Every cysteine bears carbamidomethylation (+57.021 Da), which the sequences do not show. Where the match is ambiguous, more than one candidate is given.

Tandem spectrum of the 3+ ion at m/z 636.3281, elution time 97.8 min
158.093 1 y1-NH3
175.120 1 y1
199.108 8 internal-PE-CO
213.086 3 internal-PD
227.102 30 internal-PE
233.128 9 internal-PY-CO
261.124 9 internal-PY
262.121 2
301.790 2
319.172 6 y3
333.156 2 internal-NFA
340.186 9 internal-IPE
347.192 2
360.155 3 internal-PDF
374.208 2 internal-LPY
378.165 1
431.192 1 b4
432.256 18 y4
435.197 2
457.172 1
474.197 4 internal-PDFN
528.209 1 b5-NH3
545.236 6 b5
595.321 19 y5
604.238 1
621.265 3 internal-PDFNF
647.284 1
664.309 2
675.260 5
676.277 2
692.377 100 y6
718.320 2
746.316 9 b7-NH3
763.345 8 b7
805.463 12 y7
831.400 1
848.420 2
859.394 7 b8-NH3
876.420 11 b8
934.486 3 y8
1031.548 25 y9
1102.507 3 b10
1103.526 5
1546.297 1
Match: APDFNFAIPELPYISGR
How sure: 99%
Competing matches: none
Modifications: none | Molecular formula: C90H131N21O25 | Calculated monoisotopic mass: 1905.9625 Da | Bond coverage: 11 of 16 | Organism: Sordaria macrospora | Neutral mass: 1905.962 Da | Stretches of unproven order: A1-F4, F6-A7, S15-G16

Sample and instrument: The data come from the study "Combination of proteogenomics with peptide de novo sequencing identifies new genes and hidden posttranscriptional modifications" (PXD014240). The origin of the sample is Sordaria macrospora. Recorded for this sample: strain: R19027 (wild type); genotype: wild type; genome: PRJNA391581; material: mycelium; time: 7 days; medium: BMM liquid medium; method: trypsin digestion, pH 8. Protease used: trypsin.